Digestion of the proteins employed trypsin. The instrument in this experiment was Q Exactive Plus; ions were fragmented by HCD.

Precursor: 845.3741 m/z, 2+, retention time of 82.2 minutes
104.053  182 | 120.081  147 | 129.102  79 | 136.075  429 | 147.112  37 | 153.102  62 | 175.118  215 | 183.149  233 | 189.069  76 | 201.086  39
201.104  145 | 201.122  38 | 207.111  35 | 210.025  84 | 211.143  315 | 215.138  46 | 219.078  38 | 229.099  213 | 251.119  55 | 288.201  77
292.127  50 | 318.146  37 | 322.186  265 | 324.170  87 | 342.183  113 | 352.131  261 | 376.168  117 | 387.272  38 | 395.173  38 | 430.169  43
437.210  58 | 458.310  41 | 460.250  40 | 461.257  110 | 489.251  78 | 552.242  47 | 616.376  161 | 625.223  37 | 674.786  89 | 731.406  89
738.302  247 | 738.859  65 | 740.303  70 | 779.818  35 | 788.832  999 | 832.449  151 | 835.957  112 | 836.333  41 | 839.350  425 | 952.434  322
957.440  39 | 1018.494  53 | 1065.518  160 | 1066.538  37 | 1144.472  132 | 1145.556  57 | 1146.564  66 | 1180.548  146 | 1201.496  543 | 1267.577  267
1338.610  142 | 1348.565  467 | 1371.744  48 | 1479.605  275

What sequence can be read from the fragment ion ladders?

Converting the precursor at m/z 845.3741 (2+) to neutral mass gives 1688.734 Da.

Reading the y ions from the C-terminus, with water plus a proton (19.018) as the start:
y1 175.118: +156.100 = R
y2 322.186: +147.068 = F
y3 437.210: +115.024 = D
y4 552.242: +115.032 = D
y? 839.350: +287.108 = tentatively T + W, order unknown
y? 1065.518: +226.168 = a gap consistent with L/I + L/I
y? 1180.548: +115.030 = D
y? 1267.577: +87.029 = S
y? 1338.610: +71.033 = A
End of the y ladder to MH+: 351.13 = an unassigned stretch

Take a proton (1.007) as the start and read the b series from the N-terminus:
b2 189.069: +188.062 = tentatively G + M, or S + T, order unknown
b3 352.131: +163.062 = Y
b? 625.223: +273.092 = tentatively S + W, order unknown
b? 738.302: +113.079 = L/I
b? 952.434: +214.132 = tentatively L/I + T, order unknown

Between the cleavages of b 738.302 and y 839.350, by the precursor mass: 113.10 = L/I
Between the cleavages of b 952.434 and y 839.350, by the precursor mass: 101.04 = T
Between the cleavages of b 952.434 and y 552.242, by the precursor mass: 186.07 = tentatively W, or A + D, or E + G, order unknown

These singly charged ions give only part of the sequence: <188.062>YASDLLT<186.07>DDFR. L = Leu or Ile.

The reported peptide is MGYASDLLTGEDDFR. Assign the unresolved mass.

MG weighs 188.062, for the gap of 188.062.
GE weighs 186.064, for the gap of 186.07.
The whole peptide comes to 1688.735 Da, against 1688.734 measured.

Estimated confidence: almost certain, 99%
Ion assignments:
mz,ion
104.05,immonium M
120.08,immonium F
136.08,immonium Y
175.12,y1+
189.07,b2+
292.13,int. GYA
322.19,y2+
352.13,b3+
437.21,y3+
552.24,y4+
625.22,b6+
738.30,b7+
839.35,y7+
952.43,b9+
1065.52,y9+
1180.55,y10+
1267.58,y11+
1338.61,y12+